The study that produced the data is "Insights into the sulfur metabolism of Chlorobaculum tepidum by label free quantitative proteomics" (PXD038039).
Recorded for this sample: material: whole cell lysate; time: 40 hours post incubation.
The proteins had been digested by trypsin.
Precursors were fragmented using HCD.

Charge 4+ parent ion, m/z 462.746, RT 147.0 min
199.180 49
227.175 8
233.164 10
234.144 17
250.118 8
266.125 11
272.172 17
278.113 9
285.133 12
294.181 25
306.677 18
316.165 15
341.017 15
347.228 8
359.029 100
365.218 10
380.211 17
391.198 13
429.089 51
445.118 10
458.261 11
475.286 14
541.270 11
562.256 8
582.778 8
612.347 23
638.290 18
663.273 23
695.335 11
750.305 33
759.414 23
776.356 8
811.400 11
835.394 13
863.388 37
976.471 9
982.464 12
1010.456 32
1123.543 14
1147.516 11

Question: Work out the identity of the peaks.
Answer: 234.144 is y2 +SK | 347.228 is y3 +L | 475.286 is y4 +Q | 612.347 is y5 +H | 306.677 is y5^2+ | 759.414 is y6 +F | 380.211 is y6^2+ | 811.400 is y13^2+ | 541.270 is y13^3+ | 227.175 is b2 +LL | 976.471 is b8 | 458.261 is y4-17 | 199.180 is a2

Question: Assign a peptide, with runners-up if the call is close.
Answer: LLFERDDSLFHQLSK
Posterior probability: 99%

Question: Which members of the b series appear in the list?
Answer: b2 and b8.